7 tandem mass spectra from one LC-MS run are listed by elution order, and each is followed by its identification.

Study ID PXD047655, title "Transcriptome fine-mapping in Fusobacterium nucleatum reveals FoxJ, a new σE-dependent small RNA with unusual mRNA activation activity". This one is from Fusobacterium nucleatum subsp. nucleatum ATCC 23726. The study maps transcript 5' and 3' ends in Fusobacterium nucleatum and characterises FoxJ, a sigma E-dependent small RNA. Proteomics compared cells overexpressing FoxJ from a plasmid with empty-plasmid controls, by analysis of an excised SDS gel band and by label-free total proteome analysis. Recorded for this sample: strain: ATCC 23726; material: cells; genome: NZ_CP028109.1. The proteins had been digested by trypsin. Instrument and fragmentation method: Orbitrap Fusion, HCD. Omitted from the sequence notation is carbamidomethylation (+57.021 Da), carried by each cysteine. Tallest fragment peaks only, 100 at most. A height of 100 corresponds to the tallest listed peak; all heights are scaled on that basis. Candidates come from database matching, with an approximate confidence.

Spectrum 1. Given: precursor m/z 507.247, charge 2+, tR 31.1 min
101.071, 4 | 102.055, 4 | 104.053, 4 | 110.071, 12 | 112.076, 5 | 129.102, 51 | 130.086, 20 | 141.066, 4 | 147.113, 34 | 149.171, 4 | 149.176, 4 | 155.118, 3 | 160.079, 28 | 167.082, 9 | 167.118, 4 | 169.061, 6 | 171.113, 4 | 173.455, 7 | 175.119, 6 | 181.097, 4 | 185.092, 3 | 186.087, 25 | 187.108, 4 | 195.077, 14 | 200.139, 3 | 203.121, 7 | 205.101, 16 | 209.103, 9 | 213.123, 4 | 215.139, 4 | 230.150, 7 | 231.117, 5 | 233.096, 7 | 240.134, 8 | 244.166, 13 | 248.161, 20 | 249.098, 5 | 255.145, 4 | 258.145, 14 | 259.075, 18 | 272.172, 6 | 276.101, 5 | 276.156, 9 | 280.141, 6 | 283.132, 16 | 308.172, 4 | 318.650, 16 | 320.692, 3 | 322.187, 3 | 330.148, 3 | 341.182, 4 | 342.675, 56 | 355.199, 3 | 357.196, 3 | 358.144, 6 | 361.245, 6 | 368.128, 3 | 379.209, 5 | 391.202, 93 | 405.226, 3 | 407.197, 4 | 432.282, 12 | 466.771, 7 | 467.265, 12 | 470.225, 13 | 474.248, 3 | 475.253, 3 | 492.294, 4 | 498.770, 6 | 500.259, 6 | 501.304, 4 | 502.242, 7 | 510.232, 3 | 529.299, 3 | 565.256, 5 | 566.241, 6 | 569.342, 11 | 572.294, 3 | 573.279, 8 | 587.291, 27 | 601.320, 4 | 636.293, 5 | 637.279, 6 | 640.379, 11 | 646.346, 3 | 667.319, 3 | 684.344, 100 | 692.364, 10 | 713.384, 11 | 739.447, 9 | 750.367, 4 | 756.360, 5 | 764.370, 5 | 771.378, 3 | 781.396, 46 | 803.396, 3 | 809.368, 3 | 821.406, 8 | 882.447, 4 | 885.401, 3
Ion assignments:
175.119  y1
272.172  y2
500.259  y4
587.291  y5
684.344  y6
342.675  y6²⁺
781.396  y7
391.202  y7²⁺
882.447  y8
233.096  b2
330.148  b3
255.145  y2-NH3
667.319  y6-NH3
764.370  y7-NH3
205.101  a2
510.232  internal PPSNN
104.053  M immonium
Ranked matches:
1. MTPPSNNPR [almost certain]
Intensity explained: 37% | Bond coverage: 7 of 8 | Species: Fusobacterium nucleatum
Another precursor seems to contribute: QM[Oxidation]VAHALTK, 2+, precursor 507.77. Ions: y1 147.113, y2 248.161, b2 276.101, y3 361.245, y4 432.282, y5 569.342, y6 640.379, y7 739.447

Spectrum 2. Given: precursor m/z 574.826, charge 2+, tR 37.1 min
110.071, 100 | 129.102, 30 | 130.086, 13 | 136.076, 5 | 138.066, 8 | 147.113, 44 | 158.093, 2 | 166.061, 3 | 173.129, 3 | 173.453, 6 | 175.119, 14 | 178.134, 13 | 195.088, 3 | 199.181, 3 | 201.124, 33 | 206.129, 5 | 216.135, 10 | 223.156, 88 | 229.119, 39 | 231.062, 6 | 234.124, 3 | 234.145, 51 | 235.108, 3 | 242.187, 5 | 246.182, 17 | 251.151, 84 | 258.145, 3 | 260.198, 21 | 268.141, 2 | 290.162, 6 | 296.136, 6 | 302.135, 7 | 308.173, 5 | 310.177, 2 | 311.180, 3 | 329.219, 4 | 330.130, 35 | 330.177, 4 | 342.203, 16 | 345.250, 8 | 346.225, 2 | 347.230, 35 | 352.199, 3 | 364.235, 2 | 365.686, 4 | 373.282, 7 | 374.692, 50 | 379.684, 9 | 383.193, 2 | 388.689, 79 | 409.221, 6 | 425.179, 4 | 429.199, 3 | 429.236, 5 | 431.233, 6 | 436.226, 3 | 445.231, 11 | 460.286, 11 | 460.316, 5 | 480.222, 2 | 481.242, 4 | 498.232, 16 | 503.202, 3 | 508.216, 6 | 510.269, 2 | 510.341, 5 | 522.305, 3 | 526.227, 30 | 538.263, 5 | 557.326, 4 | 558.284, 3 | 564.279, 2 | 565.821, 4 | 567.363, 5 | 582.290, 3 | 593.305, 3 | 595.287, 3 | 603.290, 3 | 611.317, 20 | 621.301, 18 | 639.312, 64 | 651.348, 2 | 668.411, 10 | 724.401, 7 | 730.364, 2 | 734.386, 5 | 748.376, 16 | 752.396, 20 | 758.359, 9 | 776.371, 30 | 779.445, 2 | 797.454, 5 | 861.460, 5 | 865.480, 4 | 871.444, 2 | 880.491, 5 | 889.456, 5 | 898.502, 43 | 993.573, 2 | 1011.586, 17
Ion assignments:
147.113  y1
260.198  y2
373.282  y3
510.341  y4
567.363  y5
668.411  y6
797.454  y7
898.502  y8
1011.586  y9
251.151  b2
352.199  b3
481.242  b4
582.290  b5
639.312  b6
776.371  b7
388.689  b7²⁺
889.456  b8
445.231  b8²⁺
129.102  y1-H2O
130.086  y1-NH3
242.187  y2-H2O
779.445  y7-H2O
880.491  y8-H2O
993.573  y9-H2O
564.279  b5-H2O
621.301  b6-H2O
758.359  b7-H2O
379.684  b7-H2O²⁺
871.444  b8-H2O
436.226  b8-H2O²⁺
223.156  a2
611.317  a6
748.376  a7
861.460  a8
565.821  p-H2O²⁺
195.088  internal GH
296.136  internal TGH
308.173  internal GHI
364.235  internal HIL
409.221  internal TGHI
425.179  internal ETGH
110.071  H immonium
Ranked matches:
1. HLTETGHILK [almost certain]
Intensity explained: 59% | Bond coverage: 9 of 9 | Species: Fusobacterium nucleatum

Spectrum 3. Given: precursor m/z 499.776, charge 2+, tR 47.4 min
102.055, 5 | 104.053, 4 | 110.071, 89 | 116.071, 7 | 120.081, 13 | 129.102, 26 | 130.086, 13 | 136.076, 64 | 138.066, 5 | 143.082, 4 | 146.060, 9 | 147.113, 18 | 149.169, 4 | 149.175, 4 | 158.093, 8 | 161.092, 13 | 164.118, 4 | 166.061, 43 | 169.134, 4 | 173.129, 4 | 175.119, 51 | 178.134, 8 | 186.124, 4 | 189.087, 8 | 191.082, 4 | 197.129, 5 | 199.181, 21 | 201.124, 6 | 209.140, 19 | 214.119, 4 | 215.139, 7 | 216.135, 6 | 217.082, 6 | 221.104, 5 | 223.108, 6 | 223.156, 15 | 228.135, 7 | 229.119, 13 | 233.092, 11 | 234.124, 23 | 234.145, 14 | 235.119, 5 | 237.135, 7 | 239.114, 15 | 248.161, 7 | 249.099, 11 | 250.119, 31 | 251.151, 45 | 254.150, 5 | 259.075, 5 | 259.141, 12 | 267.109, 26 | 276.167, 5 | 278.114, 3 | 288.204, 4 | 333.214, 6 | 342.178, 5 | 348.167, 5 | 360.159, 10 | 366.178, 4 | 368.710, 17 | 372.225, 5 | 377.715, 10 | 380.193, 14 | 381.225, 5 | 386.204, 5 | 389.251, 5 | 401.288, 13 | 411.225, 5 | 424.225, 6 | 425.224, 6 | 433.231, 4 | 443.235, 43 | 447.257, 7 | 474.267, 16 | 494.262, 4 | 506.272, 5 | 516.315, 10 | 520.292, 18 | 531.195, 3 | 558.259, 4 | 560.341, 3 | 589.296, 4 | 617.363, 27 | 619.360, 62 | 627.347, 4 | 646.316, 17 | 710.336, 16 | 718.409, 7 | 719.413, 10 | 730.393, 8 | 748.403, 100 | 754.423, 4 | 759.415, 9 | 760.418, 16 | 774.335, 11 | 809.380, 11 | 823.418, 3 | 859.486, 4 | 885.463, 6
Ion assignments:
175.119  y1
276.167  y2
389.251  y3
520.292  y4
619.360  y5
748.403  y6
885.463  y7
443.235  y7²⁺
251.151  b2
380.193  b3
158.093  y1-NH3
259.141  y2-NH3
372.225  y3-NH3
730.393  y6-H2O
223.156  a2
348.167  internal HEV-H2O
360.159  internal EVM
366.178  internal HEV
102.055  E immonium
104.053  M immonium
110.071  H immonium
Ranked matches:
1. IHEVMITR [almost certain]
Intensity explained: 39% | Bond coverage: 7 of 7 | Species: Fusobacterium nucleatum

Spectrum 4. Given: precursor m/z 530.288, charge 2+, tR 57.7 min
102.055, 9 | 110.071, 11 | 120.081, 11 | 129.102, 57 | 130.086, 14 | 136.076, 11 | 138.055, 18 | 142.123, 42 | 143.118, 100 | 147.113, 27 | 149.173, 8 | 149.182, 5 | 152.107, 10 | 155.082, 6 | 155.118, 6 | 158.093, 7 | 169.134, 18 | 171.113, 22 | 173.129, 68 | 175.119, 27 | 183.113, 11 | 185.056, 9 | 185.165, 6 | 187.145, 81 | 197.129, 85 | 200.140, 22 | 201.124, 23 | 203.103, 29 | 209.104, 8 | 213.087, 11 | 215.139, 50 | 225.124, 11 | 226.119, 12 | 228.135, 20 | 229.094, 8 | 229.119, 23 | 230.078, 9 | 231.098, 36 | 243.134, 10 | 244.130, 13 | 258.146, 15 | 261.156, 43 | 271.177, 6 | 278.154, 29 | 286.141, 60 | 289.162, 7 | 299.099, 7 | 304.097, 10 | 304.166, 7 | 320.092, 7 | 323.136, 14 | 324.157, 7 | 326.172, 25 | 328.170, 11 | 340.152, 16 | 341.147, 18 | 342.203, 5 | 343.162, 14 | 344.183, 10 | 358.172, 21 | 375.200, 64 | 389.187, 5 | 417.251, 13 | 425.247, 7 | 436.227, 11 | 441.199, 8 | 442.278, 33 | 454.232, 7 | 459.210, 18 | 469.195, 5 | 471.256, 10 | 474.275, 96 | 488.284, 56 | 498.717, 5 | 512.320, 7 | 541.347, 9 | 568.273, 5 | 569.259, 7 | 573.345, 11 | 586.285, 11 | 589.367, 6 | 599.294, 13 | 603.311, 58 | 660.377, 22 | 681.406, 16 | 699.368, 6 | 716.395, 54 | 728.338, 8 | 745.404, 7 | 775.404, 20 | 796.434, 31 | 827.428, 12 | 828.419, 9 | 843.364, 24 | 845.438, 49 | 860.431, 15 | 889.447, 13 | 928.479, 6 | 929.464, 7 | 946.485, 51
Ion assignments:
147.113  y1
261.156  y2
375.200  y3
488.284  y4
603.311  y5
716.395  y6
845.438  y7
946.485  y8
215.139  b2
344.183  b3
129.102  y1-H2O
130.086  y1-NH3
244.130  y2-NH3
358.172  y3-NH3
471.256  y4-NH3
586.285  y5-NH3
699.368  y6-NH3
827.428  y7-H2O
828.419  y7-NH3
928.479  y8-H2O
929.464  y8-NH3
197.129  b2-H2O
326.172  b3-H2O
187.145  a2
342.203  internal LDL
343.162  internal DLN
459.210  internal TELD
102.055  E immonium
Ranked matches:
1. ITELDLNNK [almost certain]
Intensity explained: 41% | Bond coverage: 8 of 8 | Species: Fusobacterium nucleatum
Another precursor seems to contribute: GINDSVPVMK, 2+, precursor 530.28. Ions: b2 171.113, y2 278.154, y4 474.275, y5 573.345, y6 660.377, y7 775.404, y8 889.447

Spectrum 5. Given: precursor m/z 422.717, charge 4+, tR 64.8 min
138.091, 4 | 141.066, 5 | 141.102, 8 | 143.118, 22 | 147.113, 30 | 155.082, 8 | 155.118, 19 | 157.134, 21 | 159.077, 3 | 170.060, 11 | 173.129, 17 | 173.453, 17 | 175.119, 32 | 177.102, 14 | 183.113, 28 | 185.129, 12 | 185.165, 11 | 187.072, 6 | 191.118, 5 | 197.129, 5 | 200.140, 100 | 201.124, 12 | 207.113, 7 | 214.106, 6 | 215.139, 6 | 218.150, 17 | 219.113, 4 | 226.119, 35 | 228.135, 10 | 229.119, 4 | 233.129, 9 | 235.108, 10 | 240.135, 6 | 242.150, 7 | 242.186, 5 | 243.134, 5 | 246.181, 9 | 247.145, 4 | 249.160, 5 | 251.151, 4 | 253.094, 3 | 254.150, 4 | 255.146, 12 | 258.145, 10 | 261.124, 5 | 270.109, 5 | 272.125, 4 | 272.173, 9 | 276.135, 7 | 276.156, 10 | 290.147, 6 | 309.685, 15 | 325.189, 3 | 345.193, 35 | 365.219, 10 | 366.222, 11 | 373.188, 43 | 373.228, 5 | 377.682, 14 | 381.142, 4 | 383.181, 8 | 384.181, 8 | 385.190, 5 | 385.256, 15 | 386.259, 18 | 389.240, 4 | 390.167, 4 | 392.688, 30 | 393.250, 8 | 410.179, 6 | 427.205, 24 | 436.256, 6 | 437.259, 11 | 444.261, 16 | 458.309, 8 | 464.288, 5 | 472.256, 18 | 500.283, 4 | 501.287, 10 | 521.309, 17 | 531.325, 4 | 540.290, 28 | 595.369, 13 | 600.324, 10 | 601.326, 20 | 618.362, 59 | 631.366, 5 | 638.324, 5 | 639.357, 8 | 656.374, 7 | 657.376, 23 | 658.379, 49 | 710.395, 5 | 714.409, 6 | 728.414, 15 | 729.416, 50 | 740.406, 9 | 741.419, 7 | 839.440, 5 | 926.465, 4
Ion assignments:
175.119  y1
290.147  y2
427.205  y3
214.106  y3²⁺
540.290  y4
639.357  y5
740.406  y6
926.465  y8
242.186  b2
373.228  b3
410.179  y3-NH3
373.188  b6-NH3²⁺
Ranked matches:
1. LKMPYEGETVIHDR [highly likely]
Intensity explained: 13% | Bond coverage: 9 of 13 | Species: Fusobacterium nucleatum

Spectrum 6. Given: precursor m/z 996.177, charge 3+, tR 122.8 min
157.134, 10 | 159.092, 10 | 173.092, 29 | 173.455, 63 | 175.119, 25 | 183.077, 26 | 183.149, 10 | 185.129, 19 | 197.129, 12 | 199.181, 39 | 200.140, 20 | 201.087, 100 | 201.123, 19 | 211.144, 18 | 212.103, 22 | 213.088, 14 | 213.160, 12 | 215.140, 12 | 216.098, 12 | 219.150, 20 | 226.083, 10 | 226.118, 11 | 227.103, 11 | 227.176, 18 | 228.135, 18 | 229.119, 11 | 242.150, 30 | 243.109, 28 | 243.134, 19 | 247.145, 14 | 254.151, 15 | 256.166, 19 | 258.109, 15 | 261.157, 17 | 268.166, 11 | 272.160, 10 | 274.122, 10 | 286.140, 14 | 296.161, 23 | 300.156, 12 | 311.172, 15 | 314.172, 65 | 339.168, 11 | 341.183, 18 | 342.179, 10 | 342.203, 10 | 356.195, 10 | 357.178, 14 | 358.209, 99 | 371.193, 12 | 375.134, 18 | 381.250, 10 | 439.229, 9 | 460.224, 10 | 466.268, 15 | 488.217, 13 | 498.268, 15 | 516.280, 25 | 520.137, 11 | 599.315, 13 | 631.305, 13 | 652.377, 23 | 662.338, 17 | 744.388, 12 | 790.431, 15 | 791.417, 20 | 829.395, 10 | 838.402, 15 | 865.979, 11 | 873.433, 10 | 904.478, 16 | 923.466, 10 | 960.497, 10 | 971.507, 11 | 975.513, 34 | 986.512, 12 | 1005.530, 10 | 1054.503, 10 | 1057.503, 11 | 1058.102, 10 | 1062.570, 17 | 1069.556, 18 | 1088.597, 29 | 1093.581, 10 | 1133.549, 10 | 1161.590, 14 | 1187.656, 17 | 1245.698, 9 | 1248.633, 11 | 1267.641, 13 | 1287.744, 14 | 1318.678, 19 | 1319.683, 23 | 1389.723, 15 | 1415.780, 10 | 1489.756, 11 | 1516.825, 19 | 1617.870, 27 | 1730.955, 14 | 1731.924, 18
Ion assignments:
261.157  y2
358.209  y3
516.280  y5
631.305  y6
744.388  y7
873.433  y8
986.512  y9
1133.549  y10
1489.756  y13
1093.581  y19²⁺
201.087  b2
314.172  b3
341.183  y3-NH3
498.268  y5-H2O
1069.556  y10-CH4SO
971.507  y17-NH3²⁺
183.077  b2-H2O
296.161  b3-H2O
466.268  b5-H2O
173.092  a2
286.140  internal LDG
300.156  internal DAL
339.168  internal QVE-H2O
342.179  internal NQV
342.203  internal VEI
356.195  internal LNQ
357.178  internal QVE
375.134  internal GMDA
Ranked matches:
1. EALLGMDALNQVEIDKIM[Oxidation]LELDGTPNK [highly likely]
Intensity explained: 35% | Bond coverage: 12 of 26 | Species: Fusobacterium nucleatum
Another precursor seems to contribute: AAIQNSTSVASLLLTTEVVIANKKEEEK, 3+, precursor 996.22. Ions: b3 256.166, y5 662.338, y6 790.431, y7 904.478, y8 975.513, y9 1088.597, y12 1415.780, y13 1516.825, y14 1617.870, y15 1730.955

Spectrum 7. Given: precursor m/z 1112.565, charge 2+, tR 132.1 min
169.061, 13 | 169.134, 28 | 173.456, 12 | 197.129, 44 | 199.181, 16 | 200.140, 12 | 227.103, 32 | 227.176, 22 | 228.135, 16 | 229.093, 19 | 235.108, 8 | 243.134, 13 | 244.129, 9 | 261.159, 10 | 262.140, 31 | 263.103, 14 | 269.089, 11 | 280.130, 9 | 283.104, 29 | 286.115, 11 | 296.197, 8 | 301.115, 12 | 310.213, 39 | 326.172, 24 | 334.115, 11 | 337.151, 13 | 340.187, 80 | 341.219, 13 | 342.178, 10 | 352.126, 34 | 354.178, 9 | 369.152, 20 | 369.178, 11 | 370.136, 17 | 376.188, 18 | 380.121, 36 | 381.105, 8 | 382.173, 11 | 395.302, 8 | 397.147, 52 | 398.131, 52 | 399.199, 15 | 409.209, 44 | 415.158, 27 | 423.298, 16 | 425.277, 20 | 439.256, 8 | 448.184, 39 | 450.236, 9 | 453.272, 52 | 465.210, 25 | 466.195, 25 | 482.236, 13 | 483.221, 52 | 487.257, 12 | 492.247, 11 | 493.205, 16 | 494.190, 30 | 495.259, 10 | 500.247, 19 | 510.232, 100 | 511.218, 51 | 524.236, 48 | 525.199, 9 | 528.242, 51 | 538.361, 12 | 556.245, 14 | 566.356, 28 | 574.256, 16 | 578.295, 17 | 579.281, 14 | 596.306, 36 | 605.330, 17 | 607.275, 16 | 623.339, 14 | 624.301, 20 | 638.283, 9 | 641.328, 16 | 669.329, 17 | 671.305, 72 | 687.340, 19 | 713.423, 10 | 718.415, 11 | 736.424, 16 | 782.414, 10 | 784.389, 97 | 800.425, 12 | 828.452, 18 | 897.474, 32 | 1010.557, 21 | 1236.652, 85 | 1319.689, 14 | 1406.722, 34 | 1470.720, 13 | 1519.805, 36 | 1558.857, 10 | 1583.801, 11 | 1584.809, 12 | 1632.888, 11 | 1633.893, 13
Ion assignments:
262.140  y2
409.209  y3
524.236  y4
671.305  y5
784.389  y6
897.474  y7
1010.557  y8
1236.652  y10
1470.720  y12
1583.801  y13
301.115  b3
415.158  b4
528.242  b5
641.328  b6
244.129  y2-H2O
1319.689  y11-CH4SO
1406.722  y12-CH4SO
1519.805  y13-CH4SO
1632.888  y14-CH4SO
169.061  b2-H2O
283.104  b3-H2O
397.147  b4-H2O
398.131  b4-NH3
510.232  b5-H2O
511.218  b5-NH3
624.301  b6-NH3
500.247  a5
286.115  internal GNN
340.187  internal PEL
341.219  internal NLI
342.178  internal NNL
376.188  internal LFD
399.199  internal GNNL
453.272  internal PELI
525.199  internal FDFD
566.356  internal PELIL
713.423  internal PELILF
1584.809  y13 isotope
1633.893  y14-CH4SO isotope
Ranked matches:
1. EGNNLILSM[Oxidation]PELILFDFDK [almost certain]
Intensity explained: 54% | Bond coverage: 13 of 18 | Species: Fusobacterium nucleatum